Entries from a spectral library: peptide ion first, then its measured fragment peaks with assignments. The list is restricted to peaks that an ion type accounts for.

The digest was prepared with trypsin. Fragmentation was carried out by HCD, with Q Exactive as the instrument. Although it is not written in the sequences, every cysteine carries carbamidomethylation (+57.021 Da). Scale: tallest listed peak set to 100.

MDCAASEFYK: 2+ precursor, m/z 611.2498
199.071 | 12 internal SE-H2O
204.080 | 39 internal CA-CO
217.083 | 25 internal SE
219.080 | 41 a(2)+
229.065 | 6 b(2)-H2O+
232.076 | 21 internal CA
247.075 | 42 b(2)+
248.072 | 6 internal DC-CO
249.124 | 9 internal EF-CO
270.108 | 27 internal ASE-H2O
276.065 | 20 internal DC
277.118 | 10 internal EF
283.144 | 25 internal FY-CO
288.119 | 21 internal ASE
292.166 | 21 y(2)-H2O+
303.112 | 37 internal CAA
310.176 | 95 y(2)+
311.138 | 10 internal FY
347.103 | 31 internal DCA
359.156 | 8 internal AASE
364.149 | 42 internal SEF
379.112 | 6 a(3)+
407.107 | 30 b(3)+
418.139 | 8 internal DCAA
435.188 | 8 internal ASEF
457.245 | 70 y(3)+
488.211 | 7 y(8)++
586.288 | 18 y(4)+
673.320 | 58 y(5)+
744.357 | 100 y(6)+
815.395 | 53 y(7)+
975.428 | 19 y(8)+
1090.449 | 12 y(9)+
Confidence: 0.99

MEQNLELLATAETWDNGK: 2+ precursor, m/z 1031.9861
186.124 | 14 y(2)-H2O+
201.088 | 16 internal AE
204.135 | 36 y(2)+
215.140 | 20 internal LE-CO
228.135 | 28 internal NL
240.099 | 21 internal EQ-H2O
243.109 | 55 internal QN
243.133 | 24 internal LE
258.110 | 20 internal EQ
261.090 | 28 b(2)+
318.178 | 100 y(3)+
339.168 | 29 internal NLE-H2O
357.177 | 19 internal NLE
389.148 | 19 b(3)+
416.173 | 20 y(4)-NH3+
433.204 | 62 y(4)+
503.195 | 25 b(4)+
602.260 | 22 y(5)-NH3+
619.284 | 72 y(5)+
720.331 | 77 y(6)+
849.364 | 22 y(7)+
920.417 | 63 y(8)+
1021.453 | 78 y(9)+
1092.504 | 93 y(10)+
1205.564 | 57 y(11)+
Confidence: 0.90

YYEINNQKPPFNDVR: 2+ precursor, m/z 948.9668
215.139 | 2 internal EI-CO
228.136 | 2 internal IN
229.093 | 5 internal NN
243.109 | 4 internal NQ
243.132 | 1 internal EI
257.162 | 2 y(2)-NH3+
265.119 | 1 internal YE-CO
274.188 | 52 y(2)+
293.114 | 8 internal YE
299.140 | 41 a(2)+
327.135 | 26 b(2)+
342.179 | 2 internal INN
357.150 | 2 internal NNQ
371.204 | 1 y(3)-H2O+
372.188 | 1 y(3)-NH3+
456.177 | 16 b(3)+
456.223 | 2 internal PPFN
470.240 | 1 internal INNQ
474.197 | 2 internal PFND
486.228 | 2 y(4)-NH3+
503.260 | 1 y(4)+
571.252 | 11 internal PPFND
650.331 | 2 y(5)+
670.321 | 2 internal PPFNDV
730.353 | 2 y(6)-NH3+
747.383 | 12 y(6)+
826.416 | 6 y(7)-H2O+
827.407 | 16 y(7)-NH3+
844.432 | 100 y(7)+
972.530 | 13 y(8)+
1083.558 | 5 y(9)-NH3+
1100.579 | 7 y(9)+
1214.620 | 5 y(10)+
1311.656 | 4 y(11)-NH3+
1328.671 | 11 y(11)+
1441.750 | 2 y(12)+
Confidence: 0.99

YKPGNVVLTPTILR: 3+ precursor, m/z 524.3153
269.125 | 49 internal PGN
271.176 | 5 y(2)-NH3+
288.203 | 3 y(2)+
292.166 | 3 b(2)+
294.181 | 7 internal LTP-H2O
300.197 | 22 y(5)++
312.192 | 6 internal LTP
368.194 | 48 internal PGNV
401.287 | 13 y(3)+
467.263 | 8 internal PGNVV
502.335 | 31 y(4)+
581.376 | 5 y(5)-H2O+
582.361 | 6 y(5)-NH3+
599.389 | 100 y(5)+
642.326 | 6 b(6)-NH3+
659.352 | 15 b(6)+
700.436 | 33 y(6)+
795.503 | 15 y(7)-H2O+
813.519 | 51 y(7)+
894.569 | 7 y(8)-H2O+
Confidence: 0.99